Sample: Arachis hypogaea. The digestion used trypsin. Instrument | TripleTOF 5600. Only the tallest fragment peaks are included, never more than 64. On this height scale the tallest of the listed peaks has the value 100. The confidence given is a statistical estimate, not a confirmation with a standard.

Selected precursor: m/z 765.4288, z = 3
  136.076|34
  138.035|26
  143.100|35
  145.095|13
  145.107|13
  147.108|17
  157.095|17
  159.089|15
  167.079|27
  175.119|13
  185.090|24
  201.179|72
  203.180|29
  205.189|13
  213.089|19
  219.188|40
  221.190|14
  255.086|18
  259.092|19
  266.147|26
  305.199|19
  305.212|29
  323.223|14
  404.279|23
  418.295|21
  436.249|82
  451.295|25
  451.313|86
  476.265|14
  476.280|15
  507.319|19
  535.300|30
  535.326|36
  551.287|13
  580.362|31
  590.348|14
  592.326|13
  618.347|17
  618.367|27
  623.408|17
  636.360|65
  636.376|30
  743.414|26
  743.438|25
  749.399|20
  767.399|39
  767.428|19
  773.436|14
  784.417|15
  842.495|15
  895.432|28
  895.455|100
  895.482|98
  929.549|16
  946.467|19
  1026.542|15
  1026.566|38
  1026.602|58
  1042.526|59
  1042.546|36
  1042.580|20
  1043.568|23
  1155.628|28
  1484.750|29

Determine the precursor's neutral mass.
The expression (m/z − 1.00728) × 3 evaluates to 2293.265 Da.

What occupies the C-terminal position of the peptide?
K, lysine.

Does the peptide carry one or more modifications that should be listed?
Yes, it has an iTRAQ 8-plex tag on the N-terminus and an iTRAQ 8-plex tag on K14.

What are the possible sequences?
[+304.2054]-MVTMQFILPSVYEK[+304.2054] [0.99]

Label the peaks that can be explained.
136.076: Imm-Y
305.212: tag ion
436.249: b1
451.313: y1
507.319: a2
535.326: b2
580.362: y2
618.367: b3-H2O
636.376: b3
743.414: y3
749.399: b4-H2O
767.399: b4
842.495: y4
895.455: b5
1026.566: y6
1042.546: b6
1155.628: b7

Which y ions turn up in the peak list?
y1, y2, y3, y4 and y6.